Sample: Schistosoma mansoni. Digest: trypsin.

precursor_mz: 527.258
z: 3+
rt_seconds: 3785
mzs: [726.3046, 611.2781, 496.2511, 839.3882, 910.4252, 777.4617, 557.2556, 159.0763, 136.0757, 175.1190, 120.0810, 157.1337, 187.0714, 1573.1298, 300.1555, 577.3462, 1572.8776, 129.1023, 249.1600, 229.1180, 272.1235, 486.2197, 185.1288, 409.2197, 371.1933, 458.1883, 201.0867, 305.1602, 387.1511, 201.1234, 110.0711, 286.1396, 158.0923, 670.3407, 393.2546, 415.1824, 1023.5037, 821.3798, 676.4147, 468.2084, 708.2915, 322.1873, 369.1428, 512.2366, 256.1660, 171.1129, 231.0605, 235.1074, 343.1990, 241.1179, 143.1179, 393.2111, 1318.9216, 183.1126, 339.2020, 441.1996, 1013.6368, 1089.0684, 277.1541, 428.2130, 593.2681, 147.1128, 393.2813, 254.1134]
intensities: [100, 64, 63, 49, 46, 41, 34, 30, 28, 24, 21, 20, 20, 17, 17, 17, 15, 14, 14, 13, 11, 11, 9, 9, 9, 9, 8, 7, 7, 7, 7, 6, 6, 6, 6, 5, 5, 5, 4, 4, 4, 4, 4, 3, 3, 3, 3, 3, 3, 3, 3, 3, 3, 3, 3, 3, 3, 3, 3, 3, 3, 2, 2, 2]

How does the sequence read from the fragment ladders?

The uncharged mass of the precursor at m/z 527.258 (3+) is 1578.752 Da.

Reading the y ions from the C-terminus, with water plus a proton (19.018) as the start:
y1 175.1190: +156.1012 = R
y2 322.1873: +147.0683 = F
y3 409.2197: +87.0324 = S
y4 496.2511: +87.0314 = S
y5 611.2781: +115.0270 = D
y6 726.3046: +115.0265 = D
y7 839.3882: +113.0836 = L/I
y8 910.4252: +71.0370 = A
y9 1023.5037: +113.0785 = L/I
Intact peptide (MH+) less the final y ion: 556.26 = residues not identified by this step

b series | from N-terminus | start H+ (1.007):
b 187.0714: +186.0641 = tentatively W, or A + D, or E + G, order unknown
b 286.1396: +99.0682 = V
b 415.1824: +129.0428 = E
b 486.2197: +71.0373 = A
b 557.2556: +71.0359 = A
b 670.3407: +113.0851 = L/I

Sequence with mass gaps: <gap 186.0641>VEAALALDDSSFR. I and L are not distinguished.

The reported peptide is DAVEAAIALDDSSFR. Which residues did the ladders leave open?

186.0641 Da is DA, whose residues add up to 186.064.
Its calculated mass is 1578.753 Da, and the precursor gives 1578.752.

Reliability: 99%
Annotated peaks: immonium F at 120.0810, internal AV-CO at 143.1179, internal AI-CO at 157.1337, y1-NH3 at 158.0923, a2 at 159.0763, internal AV at 171.1129, y1 at 175.1190, internal AI at 185.1288, b2 at 187.0714, internal EA at 201.0867, internal VE-CO at 201.1234, internal VE at 229.1180, internal DD at 231.0605, internal SF at 235.1074, internal EAA-H2O at 254.1134, internal AAI at 256.1660, internal EAA at 272.1235, b3 at 286.1396, internal AVE at 300.1555, y2-NH3 at 305.1602, y2 at 322.1873, internal AVEA at 371.1933, y3 at 409.2197, b4 at 415.1824, b5-H2O at 468.2084, b5 at 486.2197, y4 at 496.2511, b6 at 557.2556, y5-H2O at 593.2681, y5 at 611.2781, b7 at 670.3407, y6-H2O at 708.2915, y6 at 726.3046, y7-H2O at 821.3798, y7 at 839.3882, y8 at 910.4252, y9 at 1023.5037